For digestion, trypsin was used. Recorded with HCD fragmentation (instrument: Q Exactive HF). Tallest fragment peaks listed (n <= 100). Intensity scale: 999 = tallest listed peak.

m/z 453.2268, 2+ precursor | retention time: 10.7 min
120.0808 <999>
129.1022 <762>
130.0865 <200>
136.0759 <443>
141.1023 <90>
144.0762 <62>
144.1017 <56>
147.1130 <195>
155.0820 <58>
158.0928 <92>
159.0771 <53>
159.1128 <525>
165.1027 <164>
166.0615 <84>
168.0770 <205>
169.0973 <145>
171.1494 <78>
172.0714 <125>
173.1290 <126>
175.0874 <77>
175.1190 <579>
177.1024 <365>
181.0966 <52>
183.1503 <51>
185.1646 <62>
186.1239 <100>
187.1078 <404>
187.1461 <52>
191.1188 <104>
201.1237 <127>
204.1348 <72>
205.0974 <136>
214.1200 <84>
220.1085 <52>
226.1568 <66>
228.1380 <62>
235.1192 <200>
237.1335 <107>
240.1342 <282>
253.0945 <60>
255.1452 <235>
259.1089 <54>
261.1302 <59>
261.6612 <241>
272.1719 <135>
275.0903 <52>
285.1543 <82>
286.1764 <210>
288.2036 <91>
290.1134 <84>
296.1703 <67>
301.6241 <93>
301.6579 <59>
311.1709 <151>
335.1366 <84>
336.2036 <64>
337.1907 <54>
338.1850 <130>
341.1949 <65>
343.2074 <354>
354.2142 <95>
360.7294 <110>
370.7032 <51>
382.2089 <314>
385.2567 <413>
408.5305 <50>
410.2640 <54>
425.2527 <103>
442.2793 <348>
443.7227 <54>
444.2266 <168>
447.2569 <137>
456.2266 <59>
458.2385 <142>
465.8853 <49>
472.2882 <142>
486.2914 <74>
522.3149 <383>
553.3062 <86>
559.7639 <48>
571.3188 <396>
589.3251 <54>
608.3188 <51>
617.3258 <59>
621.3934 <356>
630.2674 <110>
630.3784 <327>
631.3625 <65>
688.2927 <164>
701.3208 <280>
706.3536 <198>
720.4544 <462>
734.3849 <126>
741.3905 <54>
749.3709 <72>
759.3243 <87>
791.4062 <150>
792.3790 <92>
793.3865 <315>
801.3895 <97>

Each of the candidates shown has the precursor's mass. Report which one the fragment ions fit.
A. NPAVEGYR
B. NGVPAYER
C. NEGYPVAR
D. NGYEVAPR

Pick D, NGYEVAPR. Matches (b and y ions) = 4 for A, 4 for B, 3 for C and 9 for D.

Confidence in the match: 0.99
Fragment annotation:
175.12: y1
136.08: imm. Y
571.32: y5
343.21: y3
442.28: y4
255.15: y2-17
444.23: precursor-18(2+)
791.41: y7
272.17: y2
734.38: y6
172.07: b2
425.25: y4-17
158.09: y1-17
553.31: y5-18
335.14: b3
144.08: a2
Probable co-eluting peptide: SVVVHPIR/2 at m/z 453.78, with b2 187.11, b3 286.18, y2 288.20, y3 385.26, y4 522.31, y6 720.45